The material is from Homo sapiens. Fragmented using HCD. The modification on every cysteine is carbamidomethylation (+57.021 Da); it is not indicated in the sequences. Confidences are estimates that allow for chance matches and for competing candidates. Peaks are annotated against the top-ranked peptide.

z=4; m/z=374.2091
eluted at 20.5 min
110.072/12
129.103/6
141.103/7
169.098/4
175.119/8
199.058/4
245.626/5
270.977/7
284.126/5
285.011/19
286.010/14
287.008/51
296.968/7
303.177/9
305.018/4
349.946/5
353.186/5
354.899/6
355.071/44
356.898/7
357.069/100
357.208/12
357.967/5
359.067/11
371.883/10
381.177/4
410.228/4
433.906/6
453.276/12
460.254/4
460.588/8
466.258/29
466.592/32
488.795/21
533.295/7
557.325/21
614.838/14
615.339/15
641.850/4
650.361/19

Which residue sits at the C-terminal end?
Arginine, written R.

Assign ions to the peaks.
y1 = 175.119, y3 = 303.177, y8++ = 453.276, y9++ = 488.795, y10++ = 557.325, y10+++ = 371.883, y11++ = 614.838, y11+++ = 410.228, y12+++ = 433.906, y13+++ = 466.258, y13++++ = 349.946, b4 = 381.177, int PAD = 284.126, immonium H = 110.072, y13+++ 13C = 466.592, y11++ 13C = 615.339

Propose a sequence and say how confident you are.
PPADHAVRPLHGAR - almost certain